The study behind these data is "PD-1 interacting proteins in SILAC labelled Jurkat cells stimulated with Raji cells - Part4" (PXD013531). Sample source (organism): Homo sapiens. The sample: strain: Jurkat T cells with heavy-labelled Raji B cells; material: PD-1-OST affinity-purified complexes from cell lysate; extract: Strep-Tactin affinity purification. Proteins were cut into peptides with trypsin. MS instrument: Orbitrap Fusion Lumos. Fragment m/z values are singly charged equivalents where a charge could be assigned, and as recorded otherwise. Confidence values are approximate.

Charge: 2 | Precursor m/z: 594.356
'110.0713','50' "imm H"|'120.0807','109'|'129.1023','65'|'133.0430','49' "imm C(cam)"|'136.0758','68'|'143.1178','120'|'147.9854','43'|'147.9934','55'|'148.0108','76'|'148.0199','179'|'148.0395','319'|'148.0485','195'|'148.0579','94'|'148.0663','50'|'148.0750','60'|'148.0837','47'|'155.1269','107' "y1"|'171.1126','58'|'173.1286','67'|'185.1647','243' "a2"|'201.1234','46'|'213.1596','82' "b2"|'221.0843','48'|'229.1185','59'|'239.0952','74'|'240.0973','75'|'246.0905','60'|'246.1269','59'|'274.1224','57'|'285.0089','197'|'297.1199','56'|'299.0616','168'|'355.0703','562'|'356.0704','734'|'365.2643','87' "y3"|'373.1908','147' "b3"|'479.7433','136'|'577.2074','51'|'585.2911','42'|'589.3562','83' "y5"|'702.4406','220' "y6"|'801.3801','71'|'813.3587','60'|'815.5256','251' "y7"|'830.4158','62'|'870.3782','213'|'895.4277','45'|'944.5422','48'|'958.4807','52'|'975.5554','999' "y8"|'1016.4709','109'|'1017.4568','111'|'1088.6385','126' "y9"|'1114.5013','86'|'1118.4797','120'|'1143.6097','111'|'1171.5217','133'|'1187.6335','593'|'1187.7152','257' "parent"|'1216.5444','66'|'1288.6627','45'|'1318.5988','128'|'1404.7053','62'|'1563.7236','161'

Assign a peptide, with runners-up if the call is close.
VIC[Carbamidomethyl]ILSHPIK[Label:13C(6)15N(2)] 99%

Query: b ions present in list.
b2 and b3.